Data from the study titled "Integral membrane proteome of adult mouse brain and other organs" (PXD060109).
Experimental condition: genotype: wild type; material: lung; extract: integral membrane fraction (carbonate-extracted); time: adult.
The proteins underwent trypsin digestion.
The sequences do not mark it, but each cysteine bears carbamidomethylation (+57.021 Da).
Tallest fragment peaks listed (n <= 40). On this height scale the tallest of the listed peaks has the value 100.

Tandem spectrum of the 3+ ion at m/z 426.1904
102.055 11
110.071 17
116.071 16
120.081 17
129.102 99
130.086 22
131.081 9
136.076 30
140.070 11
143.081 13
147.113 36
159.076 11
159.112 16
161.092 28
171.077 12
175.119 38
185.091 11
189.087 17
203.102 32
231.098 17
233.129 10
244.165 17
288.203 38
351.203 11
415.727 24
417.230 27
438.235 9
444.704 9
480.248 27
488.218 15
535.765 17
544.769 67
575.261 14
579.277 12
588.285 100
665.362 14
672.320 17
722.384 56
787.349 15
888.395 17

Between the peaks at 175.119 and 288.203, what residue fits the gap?
The spacing of 113.084 matches leucine or isoleucine (L/I), whose residue mass is 113.084.

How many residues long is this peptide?
Its length is 11 residues.

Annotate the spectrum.
175.119 -> y1, 288.203 -> y2, 672.320 -> y5, 787.349 -> y6, 888.395 -> y7, 444.704 -> y7²⁺, 488.218 -> y8²⁺, 231.098 -> b2, 203.102 -> a2, 102.055 -> imm. E, 110.071 -> imm. H

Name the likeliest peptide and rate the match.
TEASTDSCHLR
Certainty: near certain
Other possibilities: n/a

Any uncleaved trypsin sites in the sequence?
No missed sites.